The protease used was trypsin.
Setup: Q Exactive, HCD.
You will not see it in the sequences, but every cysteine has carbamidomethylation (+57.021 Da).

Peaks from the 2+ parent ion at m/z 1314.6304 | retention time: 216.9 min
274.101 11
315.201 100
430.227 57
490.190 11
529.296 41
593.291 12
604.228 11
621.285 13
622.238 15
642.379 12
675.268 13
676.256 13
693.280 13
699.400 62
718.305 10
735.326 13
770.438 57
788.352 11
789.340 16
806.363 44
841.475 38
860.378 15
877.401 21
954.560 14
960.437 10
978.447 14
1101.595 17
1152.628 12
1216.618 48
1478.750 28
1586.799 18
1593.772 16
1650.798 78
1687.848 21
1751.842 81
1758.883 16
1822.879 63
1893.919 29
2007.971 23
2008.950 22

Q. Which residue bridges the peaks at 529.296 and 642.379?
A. With a residue mass of 113.084, leucine or isoleucine (L/I) matches the gap of 113.083.

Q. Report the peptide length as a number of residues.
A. Residues: 26.

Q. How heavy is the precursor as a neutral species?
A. The expression (m/z − 1.00728) × 2 evaluates to 2627.246 Da.

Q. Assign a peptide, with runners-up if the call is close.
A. AISEGYNAATGDYVDM[Oxidation]LAAGIVDPAK - 99%

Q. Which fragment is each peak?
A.
- 315.20: y3
- 430.23: y4
- 529.30: y5
- 642.38: y6
- 699.40: y7
- 770.44: y8
- 841.48: y9
- 954.56: y10
- 1101.60: y11
- 1216.62: y12
- 1478.75: y14
- 1593.77: y15
- 1650.80: y16
- 1751.84: y17
- 1822.88: y18
- 1893.92: y19
- 2007.97: y20
- 621.29: b6
- 735.33: b7
- 806.36: b8
- 877.40: b9
- 978.45: b10
- 1152.63: y12-64
- 1586.80: y16-64
- 1687.85: y17-64
- 1758.88: y18-64
- 718.31: b7-17
- 788.35: b8-18
- 789.34: b8-17
- 860.38: b9-17
- 960.44: b10-18
- 593.29: a6
- 274.10: int SEG

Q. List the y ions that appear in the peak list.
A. y3, y4, y5, y6, y7, y8, y9, y10, y11, y12, y14, y15, y16, y17, y18, y19 and y20.